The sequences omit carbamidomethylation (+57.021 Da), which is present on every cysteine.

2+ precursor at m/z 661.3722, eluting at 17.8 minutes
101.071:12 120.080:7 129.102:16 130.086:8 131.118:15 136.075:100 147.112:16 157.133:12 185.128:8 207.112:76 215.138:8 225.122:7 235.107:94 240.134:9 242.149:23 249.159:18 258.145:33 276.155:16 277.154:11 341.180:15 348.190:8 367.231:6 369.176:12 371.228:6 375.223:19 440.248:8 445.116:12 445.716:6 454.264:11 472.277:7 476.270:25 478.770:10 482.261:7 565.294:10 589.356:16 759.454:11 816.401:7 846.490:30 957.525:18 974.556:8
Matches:
* YAIQSGLLTVEK (99%)
Elemental formula: C60H100N14O19
Error: +0.7 ppm
Matched intensity: 77%
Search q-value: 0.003
Precursor neutral mass: 1320.730 Da
Termini: one end was not made by the enzyme
Interpreted peaks: y1 (147.112), y2 (276.155), y3 (375.223), y4 (476.270), y5 (589.356), y7 (759.454), y8 (846.490), y9 (974.556), b2 (235.107), b3 (348.190), y1-H2O (129.102), y1-NH3 (130.086), y2-H2O (258.145), y7-H2O^2 (371.228), y9-NH3 (957.525), y9-H2O^2 (478.770), a2 (207.112), internal AI-CO (157.133), internal AI (185.128), internal LT (215.138), internal IQ (242.149), imm Q (101.071), imm Y (136.075)

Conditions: The proteins underwent trypsin digestion. The mass spectrometer used was Q Exactive, with HCD as the fragmentation method.